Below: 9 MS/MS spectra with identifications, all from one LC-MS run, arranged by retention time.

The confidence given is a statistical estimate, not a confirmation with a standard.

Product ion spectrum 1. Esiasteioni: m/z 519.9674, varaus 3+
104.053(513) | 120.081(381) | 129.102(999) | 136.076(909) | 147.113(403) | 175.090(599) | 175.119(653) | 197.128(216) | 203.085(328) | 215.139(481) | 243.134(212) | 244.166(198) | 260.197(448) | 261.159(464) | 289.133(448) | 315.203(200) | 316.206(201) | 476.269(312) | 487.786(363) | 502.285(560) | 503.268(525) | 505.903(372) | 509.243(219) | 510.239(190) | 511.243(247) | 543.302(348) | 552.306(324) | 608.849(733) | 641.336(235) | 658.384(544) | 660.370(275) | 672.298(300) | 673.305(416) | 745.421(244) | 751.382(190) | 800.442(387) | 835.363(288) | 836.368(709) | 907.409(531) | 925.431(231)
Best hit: EIVLETKEVDVKR
Conf.: 0.99
Annotation:
mz,ion
175.119,y1
215.139,a2
243.134,b2
487.786,y8++
543.302,y9-H2O++
552.306,y9++
608.849,y10++
658.384,y11++
745.421,y6

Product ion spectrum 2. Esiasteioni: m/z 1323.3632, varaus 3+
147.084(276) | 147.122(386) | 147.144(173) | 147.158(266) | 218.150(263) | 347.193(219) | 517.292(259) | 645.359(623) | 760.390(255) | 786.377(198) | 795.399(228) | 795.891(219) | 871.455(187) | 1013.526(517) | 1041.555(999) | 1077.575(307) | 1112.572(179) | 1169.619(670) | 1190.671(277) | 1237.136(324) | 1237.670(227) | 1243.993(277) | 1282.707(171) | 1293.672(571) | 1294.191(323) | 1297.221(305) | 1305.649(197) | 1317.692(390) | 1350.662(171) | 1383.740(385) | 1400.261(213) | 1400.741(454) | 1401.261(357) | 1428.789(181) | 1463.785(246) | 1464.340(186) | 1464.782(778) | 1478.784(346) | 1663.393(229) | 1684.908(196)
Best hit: LQTEEGQKVTFDNVLLLENGKDITIGAPAIDGAAVEAK
Conf.: 0.90
Annotation:
mz,ion
218.150,y2
347.193,y3
517.292,y5
645.359,y7
760.390,y8
786.377,b7
795.399,b14++
1013.526,b9
1041.555,y11
1077.575,b19-H2O++
1169.619,y13
1282.707,y14
1317.692,precursor-NH3+++
1383.740,y15
1400.261,b25++

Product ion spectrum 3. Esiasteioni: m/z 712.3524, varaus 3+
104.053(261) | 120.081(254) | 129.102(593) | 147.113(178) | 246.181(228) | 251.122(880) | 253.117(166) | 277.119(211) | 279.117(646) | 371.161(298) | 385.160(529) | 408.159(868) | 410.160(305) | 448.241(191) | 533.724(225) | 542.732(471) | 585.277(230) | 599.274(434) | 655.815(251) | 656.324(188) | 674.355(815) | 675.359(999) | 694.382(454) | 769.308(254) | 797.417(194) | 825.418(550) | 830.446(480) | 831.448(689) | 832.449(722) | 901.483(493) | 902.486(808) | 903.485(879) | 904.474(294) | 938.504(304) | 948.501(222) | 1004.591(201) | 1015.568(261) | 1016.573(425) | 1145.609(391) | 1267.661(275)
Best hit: SGKDEDHVSELLMFVSDVK
Conf.: 0.99
Annotation:
mz,ion
104.053,imm(M)
120.081,imm(F)
129.102,y1-H2O
147.113,y1
246.181,y2
371.161,b4-NH3
385.160,b7++
448.241,y4
533.724,b10-H2O++
542.732,b10++
599.274,b11++
655.815,b12++
675.359,y12-NH3++
694.382,y6
769.308,b7
825.418,y7
938.504,y8
1267.661,y11

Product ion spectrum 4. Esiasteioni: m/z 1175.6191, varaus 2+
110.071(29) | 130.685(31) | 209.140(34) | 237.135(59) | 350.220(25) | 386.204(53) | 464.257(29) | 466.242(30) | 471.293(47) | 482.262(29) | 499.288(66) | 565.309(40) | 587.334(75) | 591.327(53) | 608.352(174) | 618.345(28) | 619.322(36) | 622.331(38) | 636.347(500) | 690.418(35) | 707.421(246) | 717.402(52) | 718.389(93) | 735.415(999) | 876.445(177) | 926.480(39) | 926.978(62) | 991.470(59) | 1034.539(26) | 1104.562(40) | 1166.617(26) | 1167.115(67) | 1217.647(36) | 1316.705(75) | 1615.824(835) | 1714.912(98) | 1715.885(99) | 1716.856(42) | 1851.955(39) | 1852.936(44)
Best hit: GITNLHVPSDVIIDASMPAMIR
Conf.: 0.90
Annotation:
mz,ion
110.071,imm(H)
209.140,internal-HV-CO
237.135,internal-HV
350.220,internal-LHV
386.204,b4
466.242,internal-TNLH
471.293,a5
482.262,b5-NH3
499.288,b5
587.334,y5
608.352,a6
618.345,b6-H2O
619.322,b6-NH3
636.347,b6
707.421,a7
717.402,b7-H2O
718.389,b7-NH3
735.415,b7
876.445,y8
926.480,y17++
926.978,y17++ iso1
991.470,y9
1034.539,b10
1104.562,y10
1166.617,precursor-H2O++
1167.115,precursor-NH3++
1217.647,y11
1316.705,y12
1615.824,y15
1851.955,y17

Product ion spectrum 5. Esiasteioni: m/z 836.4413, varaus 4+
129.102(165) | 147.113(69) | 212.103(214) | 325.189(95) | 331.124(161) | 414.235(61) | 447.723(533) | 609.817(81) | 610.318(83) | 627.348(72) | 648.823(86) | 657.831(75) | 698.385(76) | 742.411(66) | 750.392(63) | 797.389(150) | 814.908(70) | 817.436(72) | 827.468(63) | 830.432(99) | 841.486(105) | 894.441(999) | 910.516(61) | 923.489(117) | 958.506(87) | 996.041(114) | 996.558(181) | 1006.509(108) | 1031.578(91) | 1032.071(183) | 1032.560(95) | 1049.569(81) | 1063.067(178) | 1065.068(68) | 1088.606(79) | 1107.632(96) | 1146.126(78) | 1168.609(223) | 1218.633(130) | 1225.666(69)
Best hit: AIEKATQVNETELAAAAKDGLPNIPGMDSLFK
Conf.: 0.90
Annotation:
mz,ion
129.102,y1-H2O
147.113,y1
212.103,internal-PN
325.189,internal-LPN
414.235,internal-KDGL
447.723,y8++
609.817,y11++
610.318,y11++ iso1
648.823,b12-H2O++
657.831,b12++
742.411,b7
797.389,y7
841.486,b8
894.441,y8
958.506,y19++
1006.509,b20++
1063.067,b21++
1168.609,b23++
1218.633,y11

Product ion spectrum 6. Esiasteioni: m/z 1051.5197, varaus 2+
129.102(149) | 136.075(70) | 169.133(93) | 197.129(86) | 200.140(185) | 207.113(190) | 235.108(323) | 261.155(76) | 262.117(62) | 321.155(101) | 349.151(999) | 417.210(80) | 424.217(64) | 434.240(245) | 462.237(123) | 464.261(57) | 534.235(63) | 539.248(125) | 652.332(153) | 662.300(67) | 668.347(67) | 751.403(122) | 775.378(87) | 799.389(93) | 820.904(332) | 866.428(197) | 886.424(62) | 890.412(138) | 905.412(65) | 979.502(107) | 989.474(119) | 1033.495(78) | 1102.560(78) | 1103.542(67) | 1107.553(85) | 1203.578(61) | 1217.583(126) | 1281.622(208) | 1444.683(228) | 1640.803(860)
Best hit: SFNIPVYC[+71.0371]QIDVLDYNK
Conf.: 0.90
Annotation:
mz,ion
129.102,y1-H2O
136.075,imm(Y)
169.133,internal-PV-CO
197.129,internal-PV
207.113,a2
235.108,b2
261.155,y2
262.117,internal-FN
321.155,a3
349.151,b3
424.217,y3
434.240,a4
462.237,b4
539.248,y4
652.332,y5
662.300,internal-PVYC[+71.0371]Q
751.403,y6
775.378,internal-PVYC[+71.0371]QI
820.904,y13++
866.428,y7
979.502,y8
1281.622,y10
1444.683,y11
1640.803,y13

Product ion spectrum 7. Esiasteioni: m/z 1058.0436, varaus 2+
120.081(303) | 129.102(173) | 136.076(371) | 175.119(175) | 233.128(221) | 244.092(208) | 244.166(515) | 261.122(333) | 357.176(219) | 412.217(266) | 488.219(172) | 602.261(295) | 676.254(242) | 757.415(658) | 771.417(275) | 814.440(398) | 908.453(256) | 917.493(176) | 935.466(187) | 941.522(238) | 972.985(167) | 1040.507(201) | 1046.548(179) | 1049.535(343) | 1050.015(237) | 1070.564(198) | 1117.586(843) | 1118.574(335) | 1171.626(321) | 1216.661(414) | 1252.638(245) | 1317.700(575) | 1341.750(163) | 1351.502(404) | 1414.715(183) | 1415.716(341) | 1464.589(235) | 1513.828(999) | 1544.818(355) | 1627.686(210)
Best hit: AVEGMNPVTVAEEVSKAVER
Conf.: 0.99
Annotation:
mz,ion
175.119,y1
357.176,b4
412.217,internal-NPVT
488.219,b5
602.261,b6
757.415,y14++
814.440,y15++
908.453,y17++
917.493,y8
972.985,y18++
1046.548,y9
1049.535,precursor-NH3++
1117.586,y10
1216.661,y11
1317.700,y12
1513.828,y14

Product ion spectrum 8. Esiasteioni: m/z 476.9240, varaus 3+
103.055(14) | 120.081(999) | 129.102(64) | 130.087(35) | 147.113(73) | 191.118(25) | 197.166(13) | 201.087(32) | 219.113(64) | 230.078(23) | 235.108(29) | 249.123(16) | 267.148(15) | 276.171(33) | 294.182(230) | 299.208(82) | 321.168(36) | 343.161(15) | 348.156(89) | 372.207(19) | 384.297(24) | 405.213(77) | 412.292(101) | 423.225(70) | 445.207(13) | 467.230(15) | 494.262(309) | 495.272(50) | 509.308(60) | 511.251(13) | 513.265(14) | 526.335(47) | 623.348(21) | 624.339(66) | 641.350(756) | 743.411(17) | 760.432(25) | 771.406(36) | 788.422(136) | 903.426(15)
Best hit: KGLLNDFFAEFK
Conf.: 0.99
Annotation:
mz,ion
120.081,imm(F)
129.102,y1-H2O
130.087,y1-NH3
147.113,y1
191.118,internal-FA-CO
201.087,internal-AE
219.113,internal-FA
230.078,internal-ND
276.171,y2-H2O
294.182,y2
299.208,b3
321.168,y5++
343.161,internal-LND
348.156,internal-FAE
384.297,a4
405.213,y3-H2O
412.292,b4
423.225,y3
494.262,y4
509.308,b5-NH3
526.335,b5
623.348,b6-H2O
624.339,b6-NH3
771.406,b7-NH3
903.426,y7

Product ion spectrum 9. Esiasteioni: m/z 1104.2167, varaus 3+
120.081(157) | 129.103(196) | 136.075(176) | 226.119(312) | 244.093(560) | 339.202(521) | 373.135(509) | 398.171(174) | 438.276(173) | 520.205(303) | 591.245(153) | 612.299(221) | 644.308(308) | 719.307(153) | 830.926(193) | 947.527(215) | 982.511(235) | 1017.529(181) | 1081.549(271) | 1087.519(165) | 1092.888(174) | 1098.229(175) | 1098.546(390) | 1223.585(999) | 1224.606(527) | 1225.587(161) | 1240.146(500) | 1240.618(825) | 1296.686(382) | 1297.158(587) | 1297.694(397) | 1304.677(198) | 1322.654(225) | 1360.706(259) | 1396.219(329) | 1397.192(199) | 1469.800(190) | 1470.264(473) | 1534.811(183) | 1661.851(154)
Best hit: NEEFAQLSETLDKLQEMKNDGLIEISSTK
Conf.: 0.90
Annotation:
mz,ion
120.081,imm(F)
129.103,y1-H2O
244.093,b2
373.135,b3
520.205,b4
591.245,b5
719.307,b6
947.527,y9
1098.229,precursor-H2O+++
1098.546,precursor-NH3+++
1240.146,y22++
1296.686,y23++
1360.706,y24++
1396.219,y25++

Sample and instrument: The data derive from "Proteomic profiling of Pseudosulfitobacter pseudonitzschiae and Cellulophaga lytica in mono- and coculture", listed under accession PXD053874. Organisms in this study: Cellulophaga lytica and Pseudosulfitobacter pseudonitzschiae. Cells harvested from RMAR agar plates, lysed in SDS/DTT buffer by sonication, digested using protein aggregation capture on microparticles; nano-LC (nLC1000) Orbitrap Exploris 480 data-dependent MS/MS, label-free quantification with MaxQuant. Sample details: material: cells from agar colonies; medium: RMAR agar (1.2% agar). Proteins were cut into peptides with trypsin. Instrument: Orbitrap Exploris 480 (fragmentation by HCD).